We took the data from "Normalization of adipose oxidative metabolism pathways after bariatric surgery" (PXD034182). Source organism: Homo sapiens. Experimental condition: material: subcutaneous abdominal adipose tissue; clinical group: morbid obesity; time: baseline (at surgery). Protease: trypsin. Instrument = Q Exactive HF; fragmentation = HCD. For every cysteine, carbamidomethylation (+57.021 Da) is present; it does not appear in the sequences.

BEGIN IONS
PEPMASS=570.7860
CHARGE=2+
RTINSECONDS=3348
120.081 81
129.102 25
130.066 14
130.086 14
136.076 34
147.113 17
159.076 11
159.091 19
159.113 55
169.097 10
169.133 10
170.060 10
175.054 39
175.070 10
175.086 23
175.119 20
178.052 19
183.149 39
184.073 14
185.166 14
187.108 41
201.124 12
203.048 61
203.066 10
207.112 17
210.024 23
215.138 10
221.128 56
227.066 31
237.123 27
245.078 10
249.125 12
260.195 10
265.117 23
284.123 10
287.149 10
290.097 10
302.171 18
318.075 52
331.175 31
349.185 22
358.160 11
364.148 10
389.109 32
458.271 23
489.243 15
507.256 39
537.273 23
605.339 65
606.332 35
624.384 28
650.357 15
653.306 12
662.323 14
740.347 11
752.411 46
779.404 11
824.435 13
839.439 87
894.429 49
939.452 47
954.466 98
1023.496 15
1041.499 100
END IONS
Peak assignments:
y(3) +PSV: 302.171
y(4) +R: 458.271
y(5) +F: 605.339
y(6) +F: 752.411
y(7) +S: 839.439
y(8) +D: 954.466
y(9) +S: 1041.499
b(2) +VS: 187.108
b(9): 1023.496
b(2)-18: 169.097
b(3)-18: 284.123
a(2): 159.113
SDS internal: 290.097
imm. F: 120.081
Candidate peptides:
* VSDSFFRPSV: 99%
Molecular formula: C52H77N13O16
Precursor mass error: -3.2 ppm
Matched intensity: 37%
From protein: Perilipin-1 (PLIN1, O60240)
Precursor neutral mass: 1139.557 Da